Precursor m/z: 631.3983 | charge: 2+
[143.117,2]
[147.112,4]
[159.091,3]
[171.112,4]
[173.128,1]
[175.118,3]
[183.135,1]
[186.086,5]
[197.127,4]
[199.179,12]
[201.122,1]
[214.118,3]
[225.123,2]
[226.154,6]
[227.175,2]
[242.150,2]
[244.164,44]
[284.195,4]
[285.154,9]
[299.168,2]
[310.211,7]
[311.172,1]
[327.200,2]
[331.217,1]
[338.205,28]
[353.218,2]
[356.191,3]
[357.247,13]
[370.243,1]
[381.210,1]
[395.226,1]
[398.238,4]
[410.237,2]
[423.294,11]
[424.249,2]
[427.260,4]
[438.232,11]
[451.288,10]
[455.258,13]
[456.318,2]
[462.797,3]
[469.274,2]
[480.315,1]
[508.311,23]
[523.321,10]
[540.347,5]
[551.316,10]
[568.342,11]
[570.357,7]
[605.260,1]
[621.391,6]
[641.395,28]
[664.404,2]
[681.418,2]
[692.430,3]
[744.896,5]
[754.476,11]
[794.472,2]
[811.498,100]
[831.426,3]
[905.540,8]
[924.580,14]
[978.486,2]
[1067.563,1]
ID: [Gln->pyro-Glu]-QILIGLANVLPK
ID confidence: confident
Elemental formula: C60H104N14O15; Calculated mass: 1260.7806 Da; Precursor error: +1.2 ppm; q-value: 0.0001; Observed mass: 1260.782 Da
Peaks accounted for: int(IG-CO) (143.117); y1 (147.112); int(IG) (171.112); int(AN) (186.086); a2 (197.127); int(IL-CO) (199.179); int(NV) (214.118); b2 (225.123); y2-H2O (226.154); int(IL) (227.175); int(GLA) (242.150); y2 (244.164); int(LIG) (284.195); int(ANV) (285.154); int(LAN) (299.168); a3 (310.211); int(NVL) (327.200); b3 (338.205); int(GLAN) (356.191); y3 (357.247); int(LANV) (398.238); a4 (423.294); int(NVLP) (424.249); b4 (451.288); y4 (456.318); y9²⁺ (462.797); a5 (480.315); b5 (508.311); y5 (570.357); b6 (621.391); y6 (641.395); b7 (692.430); y7 (754.476); y8-NH3 (794.472); y8 (811.498); b9 (905.540); y9 (924.580)

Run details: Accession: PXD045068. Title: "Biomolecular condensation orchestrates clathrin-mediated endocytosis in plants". The sample is from Arabidopsis thaliana. PSB-D Arabidopsis cell suspension cultures expressing AtEH1-linker-TurboID; biotinylated proteins streptavidin-enriched and digested; LC-MS/MS on Q Exactive; Mascot search; enrichment scored against unrelated-bait TurboID datasets. The sample: strain: PSB-D; material: cell suspension culture. Digestion of the proteins employed trypsin. Instrument = Q Exactive.